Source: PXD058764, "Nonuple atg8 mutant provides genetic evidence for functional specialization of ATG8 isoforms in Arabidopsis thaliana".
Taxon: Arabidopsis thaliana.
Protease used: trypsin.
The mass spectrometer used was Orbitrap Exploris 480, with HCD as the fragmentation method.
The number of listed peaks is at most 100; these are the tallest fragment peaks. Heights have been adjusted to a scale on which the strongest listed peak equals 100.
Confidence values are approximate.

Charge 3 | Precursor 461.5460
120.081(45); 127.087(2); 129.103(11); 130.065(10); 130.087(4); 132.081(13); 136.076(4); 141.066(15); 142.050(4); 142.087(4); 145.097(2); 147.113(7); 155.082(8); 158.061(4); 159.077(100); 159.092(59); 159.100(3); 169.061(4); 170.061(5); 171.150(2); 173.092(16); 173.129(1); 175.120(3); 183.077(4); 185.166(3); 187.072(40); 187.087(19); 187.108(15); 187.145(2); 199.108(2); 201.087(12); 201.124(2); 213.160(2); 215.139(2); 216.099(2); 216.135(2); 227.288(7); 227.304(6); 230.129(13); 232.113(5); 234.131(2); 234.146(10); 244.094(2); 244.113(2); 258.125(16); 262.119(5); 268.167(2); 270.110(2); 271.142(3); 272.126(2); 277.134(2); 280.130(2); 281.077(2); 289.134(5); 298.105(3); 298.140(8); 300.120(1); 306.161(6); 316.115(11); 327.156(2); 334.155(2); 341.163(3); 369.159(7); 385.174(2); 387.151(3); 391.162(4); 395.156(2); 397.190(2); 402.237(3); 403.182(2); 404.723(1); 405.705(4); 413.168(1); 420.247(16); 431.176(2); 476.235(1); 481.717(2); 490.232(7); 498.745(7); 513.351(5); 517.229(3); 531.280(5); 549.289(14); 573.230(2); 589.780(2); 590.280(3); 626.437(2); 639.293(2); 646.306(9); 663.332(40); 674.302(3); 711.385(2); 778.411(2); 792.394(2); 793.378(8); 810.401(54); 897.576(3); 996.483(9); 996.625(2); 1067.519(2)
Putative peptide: DAEAWFNEK[Carboxymethyl]SK (moderate)
Measured neutral mass: 1381.616 Da
Matched peaks:
147.113: y1
234.146: y2
420.247: y3
549.289: y4
663.332: y5
810.401: y6
405.705: y6^2+
996.483: y7
498.745: y7^2+
1067.519: y8
187.072: b2
316.115: b3
387.151: b4
573.230: b5
129.103: y1-18
130.087: y1-17
216.135: y2-18
402.237: y3-18
531.280: y4-18
646.306: y5-17
792.394: y6-18
793.378: y6-17
397.190: y6-17^2+
490.232: y7-17^2+
589.780: y9-18^2+
169.061: b2-18
298.105: b3-18
159.077: a2
173.092: int AE-28
183.077: int AE-18
201.087: int AE
216.099: int NE-28
230.129: int AW-28
244.094: int NE
258.125: int AW
262.119: int FN
272.126: int AEA
306.161: int WF-28
334.155: int WF
385.174: int EK[Carboxymethyl]S-18
391.162: int FNE
403.182: int EK[Carboxymethyl]S
517.229: int NEK[Carboxymethyl]S
120.081: Imm-F
159.092: Imm-W